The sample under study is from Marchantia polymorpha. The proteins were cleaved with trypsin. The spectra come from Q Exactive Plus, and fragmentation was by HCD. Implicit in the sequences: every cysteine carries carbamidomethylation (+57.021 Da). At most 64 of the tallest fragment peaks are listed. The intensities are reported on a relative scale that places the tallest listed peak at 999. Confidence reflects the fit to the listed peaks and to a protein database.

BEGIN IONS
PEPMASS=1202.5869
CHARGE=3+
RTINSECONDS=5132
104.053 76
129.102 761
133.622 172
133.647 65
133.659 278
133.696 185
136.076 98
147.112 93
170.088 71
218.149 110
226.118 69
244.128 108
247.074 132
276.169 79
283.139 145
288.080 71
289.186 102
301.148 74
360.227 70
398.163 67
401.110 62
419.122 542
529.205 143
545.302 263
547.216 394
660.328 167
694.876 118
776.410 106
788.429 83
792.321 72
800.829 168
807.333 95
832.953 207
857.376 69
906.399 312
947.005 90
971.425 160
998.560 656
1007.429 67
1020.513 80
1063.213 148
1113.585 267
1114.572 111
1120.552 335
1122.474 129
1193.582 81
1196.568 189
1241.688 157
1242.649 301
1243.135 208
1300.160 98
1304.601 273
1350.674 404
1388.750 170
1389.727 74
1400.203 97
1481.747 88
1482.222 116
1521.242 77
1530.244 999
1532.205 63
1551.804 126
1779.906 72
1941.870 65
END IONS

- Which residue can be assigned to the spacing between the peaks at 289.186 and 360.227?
  Between the peaks lies a gap of 71.041, matching alanine (A), for which the residue mass is 71.037.

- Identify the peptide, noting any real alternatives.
  MDGDKPYVTDNSNYIIDLYFKDPIKDANAAAK [0.99]

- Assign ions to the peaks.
  147.112 → y1+
218.149 → y2+
289.186 → y3+
360.227 → y4+
545.302 → y6+
660.328 → y7+
788.429 → y8+
998.560 → y10+
1113.585 → y11+
1241.688 → y12+
1388.750 → y13+
694.876 → y13++
1551.804 → y14+
776.410 → y14++
832.953 → y15++
1779.906 → y16+
947.005 → y17++
1242.649 → y22++
1300.160 → y23++
1350.674 → y24++
1400.203 → y25++
1481.747 → y26++
247.074 → b2+
419.122 → b4+
547.216 → b5+
807.333 → b7+
906.399 → b8+
1122.474 → b10+
800.829 → b14++
857.376 → b15++
1941.870 → b17+
971.425 → b17++
1304.601 → b22++
129.102 → y1-H2O+
401.110 → b4-H2O+
529.205 → b5-H2O+
792.321 → b14-NH3++
1196.568 → prec-H2O+++
244.128 → internal DK
276.169 → internal FK
288.080 → internal DGD
301.148 → internal GDK
104.053 → imm. M
136.076 → imm. Y

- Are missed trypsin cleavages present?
  The missed-cleavage count is 2, with no cut after K21 and K25.